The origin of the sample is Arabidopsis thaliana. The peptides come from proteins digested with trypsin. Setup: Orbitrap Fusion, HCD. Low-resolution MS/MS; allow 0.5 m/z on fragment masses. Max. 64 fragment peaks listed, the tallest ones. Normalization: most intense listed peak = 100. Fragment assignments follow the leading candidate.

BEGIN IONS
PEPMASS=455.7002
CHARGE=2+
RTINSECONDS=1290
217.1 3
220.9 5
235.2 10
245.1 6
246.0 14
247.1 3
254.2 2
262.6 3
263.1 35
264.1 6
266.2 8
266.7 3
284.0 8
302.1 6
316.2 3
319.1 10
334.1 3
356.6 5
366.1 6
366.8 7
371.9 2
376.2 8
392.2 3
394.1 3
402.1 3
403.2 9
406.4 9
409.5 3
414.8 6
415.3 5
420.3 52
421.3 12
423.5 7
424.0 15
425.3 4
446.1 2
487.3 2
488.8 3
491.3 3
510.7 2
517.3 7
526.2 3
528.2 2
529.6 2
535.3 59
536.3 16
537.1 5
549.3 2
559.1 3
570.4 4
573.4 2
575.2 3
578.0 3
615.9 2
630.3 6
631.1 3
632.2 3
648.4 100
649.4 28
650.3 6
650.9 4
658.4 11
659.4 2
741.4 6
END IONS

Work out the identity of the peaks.
y3: 319.1
y4: 420.3
y5: 535.3
y6: 648.4
b2: 263.1
b3: 376.2
y4-NH3: 403.2
y5-H2O: 517.3
y6-H2O: 630.3
b2-NH3: 246.0
a2: 235.2
y4 13C: 421.3
y5 13C: 536.3
y6 13C: 649.4

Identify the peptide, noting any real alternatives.
#1 DM(ox)LDTGSR: firm, 99%

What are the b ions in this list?
b2 and b3.

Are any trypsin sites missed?
Zero.

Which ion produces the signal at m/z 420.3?
The ion at m/z 420.3 is y4, corresponding to the last 4 residues (TGSR), charge 1+.